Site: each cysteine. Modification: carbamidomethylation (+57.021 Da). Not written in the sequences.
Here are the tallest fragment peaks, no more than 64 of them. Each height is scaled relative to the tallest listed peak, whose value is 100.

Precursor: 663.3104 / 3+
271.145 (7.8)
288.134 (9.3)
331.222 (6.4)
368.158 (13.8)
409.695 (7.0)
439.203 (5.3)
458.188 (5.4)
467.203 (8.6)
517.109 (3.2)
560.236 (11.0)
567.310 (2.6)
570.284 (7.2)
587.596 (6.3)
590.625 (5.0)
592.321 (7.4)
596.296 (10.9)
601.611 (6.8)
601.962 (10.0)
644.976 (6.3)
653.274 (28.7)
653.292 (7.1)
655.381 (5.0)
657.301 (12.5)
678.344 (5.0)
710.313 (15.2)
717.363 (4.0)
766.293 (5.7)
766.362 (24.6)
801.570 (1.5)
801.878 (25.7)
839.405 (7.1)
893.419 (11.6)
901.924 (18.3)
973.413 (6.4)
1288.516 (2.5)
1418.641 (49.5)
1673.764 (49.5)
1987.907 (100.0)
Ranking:
1. GEQAALIWEGN[+0.9840]DENERR	fair, 80%
2. GEQAALIWEGNDEN[+0.9840]ERR	speculative, 15%
Precursor neutral mass: 1986.909 Da
Annotation, taking the likeliest candidate: 331.222 y2 | 368.158 b4-H2O | 409.695 y6^2+ | 467.203 y7^2+ | 560.236 y9^2+ | 570.284 b6 | 653.274 y10^2+ | 657.301 precursor-H2O^3+ | 766.362 y12^2+ | 801.878 y13^2+ | 973.413 y8-NH3 | 1288.516 y10-NH3 | 1418.641 y11 | 1673.764 y14 | 1987.907 precursor

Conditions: The sample material stems from Chlamydomonas reinhardtii. Peptides were generated by digestion with trypsin. Instrument = Q Exactive.